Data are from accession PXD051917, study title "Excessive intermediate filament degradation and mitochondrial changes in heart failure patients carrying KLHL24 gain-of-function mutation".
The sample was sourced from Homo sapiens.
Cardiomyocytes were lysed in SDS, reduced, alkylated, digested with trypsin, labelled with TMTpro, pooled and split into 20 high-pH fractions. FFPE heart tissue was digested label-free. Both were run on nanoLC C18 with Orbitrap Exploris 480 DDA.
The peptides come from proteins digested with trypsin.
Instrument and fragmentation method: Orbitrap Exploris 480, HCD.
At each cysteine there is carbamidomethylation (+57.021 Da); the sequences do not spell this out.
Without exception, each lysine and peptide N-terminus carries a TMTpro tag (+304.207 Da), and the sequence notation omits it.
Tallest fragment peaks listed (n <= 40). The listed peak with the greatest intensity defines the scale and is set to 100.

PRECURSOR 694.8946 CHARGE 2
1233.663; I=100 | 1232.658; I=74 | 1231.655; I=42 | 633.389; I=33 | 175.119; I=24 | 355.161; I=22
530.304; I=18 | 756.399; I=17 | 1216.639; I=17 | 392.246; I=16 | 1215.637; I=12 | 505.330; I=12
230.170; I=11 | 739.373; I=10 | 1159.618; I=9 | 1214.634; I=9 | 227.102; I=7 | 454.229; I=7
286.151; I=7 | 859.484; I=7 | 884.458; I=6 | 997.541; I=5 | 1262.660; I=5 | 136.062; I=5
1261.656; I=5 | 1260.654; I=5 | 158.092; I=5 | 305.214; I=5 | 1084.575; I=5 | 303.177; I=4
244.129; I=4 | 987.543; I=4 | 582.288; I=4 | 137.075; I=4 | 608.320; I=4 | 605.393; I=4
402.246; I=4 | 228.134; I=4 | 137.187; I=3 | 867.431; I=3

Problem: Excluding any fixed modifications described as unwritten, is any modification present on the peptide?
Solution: No, none to report.

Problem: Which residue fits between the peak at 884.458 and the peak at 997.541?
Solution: Taking the difference yields 113.083, in agreement with leucine or isoleucine (L/I), residue mass 113.084.

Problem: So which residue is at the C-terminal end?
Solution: It is arginine (R).

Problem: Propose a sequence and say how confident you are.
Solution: SIQPEQVQR
Estimated confidence: 99%

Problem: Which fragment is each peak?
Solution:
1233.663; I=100 unassigned | 1232.658; I=74 unassigned | 1231.655; I=42 unassigned | 633.389; I=33 b3 | 175.119; I=24 y1 | 355.161; I=22 int QPE
530.304; I=18 y4 | 756.399; I=17 y6 | 1216.639; I=17 unassigned | 392.246; I=16 b1 | 1215.637; I=12 unassigned | 505.330; I=12 b2
230.170; I=11 unassigned | 739.373; I=10 y6-NH3 | 1159.618; I=9 unassigned | 1214.634; I=9 unassigned | 227.102; I=7 unassigned | 454.229; I=7 int PEQV
286.151; I=7 y2-NH3 | 859.484; I=7 b5 | 884.458; I=6 y7 | 997.541; I=5 y8 | 1262.660; I=5 unassigned | 136.062; I=5 unassigned
1261.656; I=5 unassigned | 1260.654; I=5 unassigned | 158.092; I=5 y1-NH3 | 305.214; I=5 tag ion | 1084.575; I=5 unassigned | 303.177; I=4 y2
244.129; I=4 unassigned | 987.543; I=4 b6 | 582.288; I=4 int PEQVQ | 137.075; I=4 unassigned | 608.320; I=4 unassigned | 605.393; I=4 a3
402.246; I=4 y3 | 228.134; I=4 unassigned | 137.187; I=3 unassigned | 867.431; I=3 y7-NH3

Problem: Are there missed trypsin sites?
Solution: It has none.

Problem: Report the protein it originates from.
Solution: Proton-coupled zinc antiporter SLC30A9, mitochondrial (SLC30A9, Q6PML9), residues 453 to 461.

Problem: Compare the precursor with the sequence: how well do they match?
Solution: The theoretical m/z is 694.8945, which gives an error of +0.2 ppm.